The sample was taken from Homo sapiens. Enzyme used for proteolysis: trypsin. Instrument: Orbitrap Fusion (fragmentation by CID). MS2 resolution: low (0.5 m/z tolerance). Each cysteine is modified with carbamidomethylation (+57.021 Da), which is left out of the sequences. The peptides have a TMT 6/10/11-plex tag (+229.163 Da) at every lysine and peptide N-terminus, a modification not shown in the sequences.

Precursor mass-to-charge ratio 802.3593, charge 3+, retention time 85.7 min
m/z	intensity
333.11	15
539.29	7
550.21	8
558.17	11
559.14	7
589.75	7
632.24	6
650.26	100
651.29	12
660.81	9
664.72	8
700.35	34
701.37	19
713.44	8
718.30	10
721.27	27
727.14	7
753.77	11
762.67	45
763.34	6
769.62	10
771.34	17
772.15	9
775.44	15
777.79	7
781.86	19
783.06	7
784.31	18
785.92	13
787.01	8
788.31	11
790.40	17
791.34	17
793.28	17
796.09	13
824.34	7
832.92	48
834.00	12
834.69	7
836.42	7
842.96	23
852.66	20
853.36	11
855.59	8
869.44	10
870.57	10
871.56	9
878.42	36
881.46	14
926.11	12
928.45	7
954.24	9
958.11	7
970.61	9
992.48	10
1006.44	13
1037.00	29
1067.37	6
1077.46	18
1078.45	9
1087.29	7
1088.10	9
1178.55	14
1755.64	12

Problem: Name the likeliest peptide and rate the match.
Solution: FLDTDGQATCDACAPGYTGR [0.99]

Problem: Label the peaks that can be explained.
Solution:
y3+ +TGR	333.11
y6+ +PGY	650.26
y7+ +A	721.27
y8+ +C	881.46
y10+ +DA	1067.37
y12++ +TC	664.72
y13++ +A	700.35
b7+	1006.44
b8+ +A	1077.46
b8++	539.29
b9+ +T	1178.55
b9++	589.75
b11++ +CD	727.14
b12++ +A	762.67
b13++ +C	842.96
b14+ +A	1755.64
b17++ +PGY	1037.00
b18++ +T	1087.29
y6-H2O+	632.24
b10-H2O++	660.81
b11-H2O++	718.30
b12-H2O++	753.77
b14-H2O++	869.44
y15-NH3++ or y15-H2O++	784.31
y15++ or a5+	793.28
b6+ or b14++	878.42
y6+ isotope	651.29
b8+ isotope	1078.45

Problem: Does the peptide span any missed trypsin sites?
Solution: No site was missed.